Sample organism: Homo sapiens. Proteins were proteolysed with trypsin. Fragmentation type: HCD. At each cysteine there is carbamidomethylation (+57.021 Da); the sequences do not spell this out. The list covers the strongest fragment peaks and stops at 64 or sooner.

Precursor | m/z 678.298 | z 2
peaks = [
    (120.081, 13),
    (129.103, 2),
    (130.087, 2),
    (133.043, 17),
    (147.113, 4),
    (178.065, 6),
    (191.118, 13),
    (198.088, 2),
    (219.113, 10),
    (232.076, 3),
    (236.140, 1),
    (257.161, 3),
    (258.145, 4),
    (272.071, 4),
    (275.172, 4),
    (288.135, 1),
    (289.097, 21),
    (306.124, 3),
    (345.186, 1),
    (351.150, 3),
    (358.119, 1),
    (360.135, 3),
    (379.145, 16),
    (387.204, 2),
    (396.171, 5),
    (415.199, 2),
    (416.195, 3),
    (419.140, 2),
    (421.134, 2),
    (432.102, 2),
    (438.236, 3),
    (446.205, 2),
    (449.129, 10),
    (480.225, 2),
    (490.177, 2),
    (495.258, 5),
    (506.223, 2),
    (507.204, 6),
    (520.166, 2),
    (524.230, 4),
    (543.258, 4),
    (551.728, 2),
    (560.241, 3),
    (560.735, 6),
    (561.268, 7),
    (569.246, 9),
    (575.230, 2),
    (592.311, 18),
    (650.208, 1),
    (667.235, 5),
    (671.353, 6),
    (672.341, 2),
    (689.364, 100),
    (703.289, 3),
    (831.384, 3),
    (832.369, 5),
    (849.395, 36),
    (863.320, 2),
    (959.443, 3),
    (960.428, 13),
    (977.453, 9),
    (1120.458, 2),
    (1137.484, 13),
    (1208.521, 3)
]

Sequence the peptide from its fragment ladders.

The neutral mass of the precursor (m/z 678.298, 2+) is 1354.581 Da.

y series, reading in from the C-terminus, initial value water plus a proton (19.018):
y1 147.113: +128.095 = K
y2 275.172: +128.059 = Q
y3 438.236: +163.064 = Y
y4 495.258: +57.022 = G
y5 592.311: +97.053 = P
y6 689.364: +97.053 = P
y7 849.395: +160.031 = C(+57.02)
y8 977.453: +128.058 = Q
y9 1137.484: +160.031 = C(+57.02)
y10 1208.521: +71.037 = A
Step from the final y ion to the whole peptide (MH+): 147.07 = F

b ions: N-terminus first, starting mass one proton (1.007):
b2 219.113: +218.106 = a gap, perhaps A + F
b3 379.145: +160.032 = C(+57.02)
b4 507.204: +128.059 = Q
b5 667.235: +160.031 = C(+57.02)

The matching sequence is FACQCPPGYQK, which has a calculated mass of 1354.580 Da.

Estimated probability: 99%
Fragment annotation:
y1: 147.113
y2: 275.172
y3: 438.236
y4: 495.258
y5: 592.311
y6: 689.364
y6²⁺: 345.186
y7: 849.395
y8: 977.453
y9: 1137.484
y9²⁺: 569.246
y10: 1208.521
b2: 219.113
b3: 379.145
b4: 507.204
b5: 667.235
y1-H2O: 129.103
y1-NH3: 130.087
y2-H2O: 257.161
y2-NH3: 258.145
y6-NH3: 672.341
y7-NH3: 832.369
y8-NH3: 960.428
y9-NH3: 1120.458
y9-NH3²⁺: 560.735
b4-NH3: 490.177
b5-NH3: 650.208
a2: 191.118
a3: 351.150
AC internal: 232.076
CQ internal: 289.097
ACQ internal: 360.135
PPGY internal: 415.199
PGYQ internal: 446.205
CQC internal: 449.129
ACQC internal: 520.166
PPGYQ internal: 543.258
imm(F): 120.081
imm(C(cam)): 133.043